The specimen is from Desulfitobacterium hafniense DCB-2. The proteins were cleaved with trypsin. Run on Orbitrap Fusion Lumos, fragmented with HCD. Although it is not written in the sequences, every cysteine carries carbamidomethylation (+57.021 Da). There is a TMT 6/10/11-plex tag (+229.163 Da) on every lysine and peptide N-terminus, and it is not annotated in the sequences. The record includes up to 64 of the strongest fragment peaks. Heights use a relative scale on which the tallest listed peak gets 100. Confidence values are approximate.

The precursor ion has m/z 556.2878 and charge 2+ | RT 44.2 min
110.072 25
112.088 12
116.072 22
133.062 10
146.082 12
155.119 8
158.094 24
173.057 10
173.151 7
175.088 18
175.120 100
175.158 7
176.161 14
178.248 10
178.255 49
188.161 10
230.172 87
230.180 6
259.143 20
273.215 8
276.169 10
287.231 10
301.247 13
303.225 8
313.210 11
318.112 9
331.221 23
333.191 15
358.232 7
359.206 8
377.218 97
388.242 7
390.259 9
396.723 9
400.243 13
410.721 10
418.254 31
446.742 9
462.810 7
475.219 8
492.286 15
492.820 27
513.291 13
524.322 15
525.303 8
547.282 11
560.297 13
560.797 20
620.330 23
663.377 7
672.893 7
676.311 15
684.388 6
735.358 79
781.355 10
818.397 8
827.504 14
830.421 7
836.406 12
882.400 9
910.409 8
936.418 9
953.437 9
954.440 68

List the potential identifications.
TSW[+15.9949]DTTR [strong]

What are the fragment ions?
| m/z | ion |
|---|---|
| 175.12 | y1 |
| 276.17 | y2 |
| 377.22 | y3 |
| 781.36 | y6 |
| 331.22 | b1 |
| 418.25 | b2 |
| 620.33 | b3 |
| 735.36 | b4 |
| 836.41 | b5 |
| 158.09 | y1-NH3 |
| 259.14 | y2-NH3 |
| 359.21 | y3-H2O |
| 475.22 | y4-NH3 |
| 676.31 | y5-H2O |
| 400.24 | b2-H2O |
| 818.40 | b5-H2O |
| 303.23 | a1 |
| 390.26 | a2 |
| 547.28 | prec-H2O++ |
| 318.11 | int W[+15.9949]D |
| 112.09 | Imm-R-NH3 |
| 230.17 | intact tag |

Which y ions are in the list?
y1, y2, y3 and y6.

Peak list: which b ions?
b1, b2, b3, b4 and b5.